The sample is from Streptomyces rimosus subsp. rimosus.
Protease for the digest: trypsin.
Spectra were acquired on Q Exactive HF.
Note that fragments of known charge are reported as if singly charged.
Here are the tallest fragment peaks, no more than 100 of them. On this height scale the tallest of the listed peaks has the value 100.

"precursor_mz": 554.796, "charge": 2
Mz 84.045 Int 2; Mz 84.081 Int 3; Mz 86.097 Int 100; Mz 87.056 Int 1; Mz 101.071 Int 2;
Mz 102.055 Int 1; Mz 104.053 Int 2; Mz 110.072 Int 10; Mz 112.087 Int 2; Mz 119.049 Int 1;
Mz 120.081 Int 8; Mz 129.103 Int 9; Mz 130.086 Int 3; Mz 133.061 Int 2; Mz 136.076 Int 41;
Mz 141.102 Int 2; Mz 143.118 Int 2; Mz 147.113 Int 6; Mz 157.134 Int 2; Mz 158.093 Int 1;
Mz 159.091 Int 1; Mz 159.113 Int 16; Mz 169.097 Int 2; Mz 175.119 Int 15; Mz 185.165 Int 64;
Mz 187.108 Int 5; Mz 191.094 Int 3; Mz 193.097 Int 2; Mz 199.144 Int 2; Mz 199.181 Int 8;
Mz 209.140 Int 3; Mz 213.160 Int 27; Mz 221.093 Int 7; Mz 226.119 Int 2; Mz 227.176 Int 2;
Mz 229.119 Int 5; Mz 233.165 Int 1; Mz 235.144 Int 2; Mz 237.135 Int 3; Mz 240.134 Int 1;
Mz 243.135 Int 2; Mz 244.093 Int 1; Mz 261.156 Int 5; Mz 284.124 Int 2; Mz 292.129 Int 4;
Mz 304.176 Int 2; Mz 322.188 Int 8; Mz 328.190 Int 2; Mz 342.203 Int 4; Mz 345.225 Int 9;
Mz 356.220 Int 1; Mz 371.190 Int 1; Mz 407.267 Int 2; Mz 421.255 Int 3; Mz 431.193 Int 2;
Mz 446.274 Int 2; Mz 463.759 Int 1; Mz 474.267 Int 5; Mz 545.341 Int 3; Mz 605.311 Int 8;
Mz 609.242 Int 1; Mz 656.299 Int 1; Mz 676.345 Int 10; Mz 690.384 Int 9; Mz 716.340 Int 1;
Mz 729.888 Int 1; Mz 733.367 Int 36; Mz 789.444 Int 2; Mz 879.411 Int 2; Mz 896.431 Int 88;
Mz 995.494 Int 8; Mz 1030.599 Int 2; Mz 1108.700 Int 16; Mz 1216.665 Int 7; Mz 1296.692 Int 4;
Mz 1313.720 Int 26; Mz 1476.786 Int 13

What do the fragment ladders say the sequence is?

The precursor, m/z 554.796 with charge state 2+, has neutral mass 1107.577 Da.

The y series is read from the C-terminus and starts from water plus a proton (19.018):
y1 175.119: +156.101 = R
y3 345.225: +170.106 = possibly A + V, or G + L/I (order not shown)
y4 474.267: +129.042 = E
y5 605.311: +131.044 = M
y6 676.345: +71.034 = A
y7 733.367: +57.022 = G
y8 896.431: +163.064 = Y
y9 995.494: +99.063 = V
Taking the last y ion from MH+ leaves 113.09 = L/I

What the steps support is LVYGAME<gap 170.106>R; they leave the rest open. L = Leu or Ile.

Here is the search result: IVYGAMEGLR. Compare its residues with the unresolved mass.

GL accounts for the 170.106 gap (calc. 170.106).
Total: 1107.575 Da calculated, 1107.577 Da from the precursor.

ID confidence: 0.99
Peak identities:
  86.097 imm(L/I)
  896.431 y8
  185.165 a2
  136.076 imm(Y)
  733.367 y7
  213.160 b2
  175.119 y1
  676.345 y6
  345.225 y3
  605.311 y5
  995.494 y9
  221.093 int YG
  474.267 y4
  292.129 int YGA
  431.193 int MEGL
  879.411 y8-NH3
  84.045 imm(E-H2O)
  104.053 imm(M)
  112.087 imm(R-NH3)
  193.097 int YG-CO
  158.093 y1-NH3
  716.340 y7-NH3
  102.055 imm(E)